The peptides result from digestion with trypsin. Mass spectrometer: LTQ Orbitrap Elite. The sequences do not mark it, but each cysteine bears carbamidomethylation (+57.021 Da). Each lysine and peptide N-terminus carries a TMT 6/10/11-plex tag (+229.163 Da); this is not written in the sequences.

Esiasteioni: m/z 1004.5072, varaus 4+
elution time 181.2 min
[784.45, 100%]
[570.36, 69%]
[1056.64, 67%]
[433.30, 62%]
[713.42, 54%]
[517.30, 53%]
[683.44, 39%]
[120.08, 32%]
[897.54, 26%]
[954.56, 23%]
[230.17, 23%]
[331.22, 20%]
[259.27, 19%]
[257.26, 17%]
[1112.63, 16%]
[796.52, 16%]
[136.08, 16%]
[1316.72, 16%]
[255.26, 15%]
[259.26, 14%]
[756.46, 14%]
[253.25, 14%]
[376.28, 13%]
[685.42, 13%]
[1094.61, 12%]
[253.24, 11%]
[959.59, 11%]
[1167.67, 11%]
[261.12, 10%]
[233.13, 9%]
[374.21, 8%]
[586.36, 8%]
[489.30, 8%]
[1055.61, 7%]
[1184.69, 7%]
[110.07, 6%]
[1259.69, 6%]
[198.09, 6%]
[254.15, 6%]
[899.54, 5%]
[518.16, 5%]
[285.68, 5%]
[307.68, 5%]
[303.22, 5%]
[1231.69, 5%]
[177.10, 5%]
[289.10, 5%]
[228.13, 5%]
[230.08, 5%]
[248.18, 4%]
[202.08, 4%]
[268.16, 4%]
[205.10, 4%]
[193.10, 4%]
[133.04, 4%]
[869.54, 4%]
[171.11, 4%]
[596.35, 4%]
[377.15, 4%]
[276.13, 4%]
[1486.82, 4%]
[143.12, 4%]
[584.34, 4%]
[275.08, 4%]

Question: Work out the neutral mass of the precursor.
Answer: In daltons, 4014.000, from (m/z − 1.00728) × 4.

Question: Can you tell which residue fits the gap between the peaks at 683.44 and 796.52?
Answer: Observed 113.08, residue mass 113.08, matched to leucine or isoleucine (L/I).

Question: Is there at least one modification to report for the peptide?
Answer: Nope.

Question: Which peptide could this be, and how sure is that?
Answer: TWPVALGTGFGLGMGYSNCQNDFQQPYLLHGK
ID confidence: confident

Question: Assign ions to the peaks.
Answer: [(376.28, "y1"), (433.30, "y2"), (570.36, "y3"), (285.68, "y3++"), (683.44, "y4"), (796.52, "y5"), (959.59, "y6"), (1056.64, "y7"), (1184.69, "y8"), (331.22, "b1"), (517.30, "b2"), (713.42, "b4"), (784.45, "b5"), (897.54, "b6"), (954.56, "b7"), (1055.61, "b8"), (1112.63, "b9"), (1259.69, "b10"), (1316.72, "b11"), (1486.82, "b13"), (1167.67, "y8-NH3"), (584.34, "y8-NH3++"), (1094.61, "b9-H2O"), (303.22, "a1"), (489.30, "a2"), (586.36, "a3"), (685.42, "a4"), (756.46, "a5"), (869.54, "a6"), (143.12, "internal VA-CO"), (171.11, "internal VA"), (177.10, "internal GF-CO"), (202.08, "internal SN"), (205.10, "internal GF"), (228.13, "internal GLG"), (230.08, "internal ND"), (233.13, "internal PY-CO"), (261.12, "internal PY"), (268.16, "internal PVA"), (275.08, "internal NC"), (276.13, "internal FQ"), (289.10, "internal CQ"), (374.21, "internal PYL"), (377.15, "internal NDF"), (518.16, "internal CQND"), (110.07, "imm. H"), (120.08, "imm. F"), (133.04, "imm. C(cam)"), (136.08, "imm. Y"), (230.17, "tag ion")]

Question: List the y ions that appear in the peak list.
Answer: y1, y2, y3, y4, y5, y6, y7 and y8.

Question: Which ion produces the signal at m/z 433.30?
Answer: m/z 433.30 is labelled y2, which refers to the last 2 residues (GK), charge 1+.